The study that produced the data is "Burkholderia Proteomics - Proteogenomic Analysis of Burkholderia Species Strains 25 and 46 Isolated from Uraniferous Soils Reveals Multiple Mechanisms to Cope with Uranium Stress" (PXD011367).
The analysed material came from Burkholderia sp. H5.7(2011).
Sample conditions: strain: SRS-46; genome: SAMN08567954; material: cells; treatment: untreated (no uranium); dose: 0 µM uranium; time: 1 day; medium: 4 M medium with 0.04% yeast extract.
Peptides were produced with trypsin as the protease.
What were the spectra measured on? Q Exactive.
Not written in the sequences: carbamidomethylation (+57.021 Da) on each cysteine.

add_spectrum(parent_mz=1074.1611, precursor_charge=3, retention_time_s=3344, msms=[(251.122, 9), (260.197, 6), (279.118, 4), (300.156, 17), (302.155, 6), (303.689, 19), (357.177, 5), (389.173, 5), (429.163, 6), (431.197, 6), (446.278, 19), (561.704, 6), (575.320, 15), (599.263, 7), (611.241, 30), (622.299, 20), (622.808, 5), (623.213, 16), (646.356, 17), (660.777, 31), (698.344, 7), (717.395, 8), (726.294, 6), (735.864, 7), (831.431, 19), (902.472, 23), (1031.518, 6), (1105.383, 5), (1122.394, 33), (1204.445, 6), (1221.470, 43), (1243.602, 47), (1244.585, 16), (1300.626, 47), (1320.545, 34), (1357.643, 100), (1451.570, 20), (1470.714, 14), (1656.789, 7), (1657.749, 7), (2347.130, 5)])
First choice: MFNDDPDTDAVVMIGEIGGPDEANAAEWIK
Confidence: 0.99
Competing matches: none found
Molecular formula: C139H210N34O50S2 | Theoretical neutral mass: 3219.4376 Da | Share of listed intensity explained: 81% | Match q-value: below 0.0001 | Measured neutral mass: 3219.461 Da
Labelled peaks: 251.122 -> a(2), 260.197 -> y(2), 279.118 -> b(2), 300.156 -> internal-IGE, 302.155 -> internal-MIG, 357.177 -> internal-GEIG, 429.163 -> internal-DPDT, 431.197 -> internal-MIGE, 446.278 -> y(3), 575.320 -> y(4), 599.263 -> internal-PDTDAV, 622.299 -> y(11)++, 623.213 -> b(5), 646.356 -> y(5), 717.395 -> y(6), 735.864 -> y(14)++, 831.431 -> y(7), 902.472 -> y(8), 1031.518 -> y(9), 1105.383 -> b(10)-NH3, 1122.394 -> b(10), 1204.445 -> b(11)-NH3, 1221.470 -> b(11), 1243.602 -> y(11), 1300.626 -> y(12), 1320.545 -> b(12), 1357.643 -> y(13), 1451.570 -> b(13), 1470.714 -> y(14), 1656.789 -> y(16)